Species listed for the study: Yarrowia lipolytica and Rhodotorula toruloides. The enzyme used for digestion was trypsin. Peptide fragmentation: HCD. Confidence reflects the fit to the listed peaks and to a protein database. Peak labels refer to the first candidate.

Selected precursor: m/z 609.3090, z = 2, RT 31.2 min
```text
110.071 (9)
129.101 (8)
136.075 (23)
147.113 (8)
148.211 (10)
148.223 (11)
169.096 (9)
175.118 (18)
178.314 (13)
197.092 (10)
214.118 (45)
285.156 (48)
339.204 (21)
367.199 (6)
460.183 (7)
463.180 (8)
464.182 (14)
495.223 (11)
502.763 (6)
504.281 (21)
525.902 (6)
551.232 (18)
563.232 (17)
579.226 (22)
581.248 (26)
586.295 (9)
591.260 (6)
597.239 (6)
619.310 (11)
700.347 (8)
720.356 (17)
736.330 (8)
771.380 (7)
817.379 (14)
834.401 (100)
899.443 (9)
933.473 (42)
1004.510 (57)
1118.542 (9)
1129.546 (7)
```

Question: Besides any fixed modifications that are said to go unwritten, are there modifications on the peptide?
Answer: No, there is none to report.

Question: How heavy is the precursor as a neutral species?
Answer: Computed: 1216.603 Da. Method: (m/z − 1.00728) × 2.

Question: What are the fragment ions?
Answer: 175.118 -> y1 +R, 504.281 -> y4 +IES, 619.310 -> y5 +D, 720.356 -> y6 +T, 834.401 -> y7 +N, 933.473 -> y8 +V, 1004.510 -> y9 +A, 502.763 -> y9++, 1118.542 -> y10 +N, 214.118 -> b2 +VN, 285.156 -> b3 +A, 817.379 -> y7-NH3, 197.092 -> b2-NH3, 367.199 -> b4-NH3

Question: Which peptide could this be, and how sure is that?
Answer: VNAVNTDIESR - high

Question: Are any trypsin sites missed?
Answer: Missed cleavages: none.

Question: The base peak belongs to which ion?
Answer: The signal at m/z 834.401 corresponds to y7, namely the last 7 residues (NTDIESR), charge 1+.

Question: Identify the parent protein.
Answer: Calcium-transporting ATPase (AAT19DRAFT_15156, A0A2T0A6F2, Rhodotorula toruloides), residues 466 to 476; the same sequence is also encoded elsewhere (other genes: 3).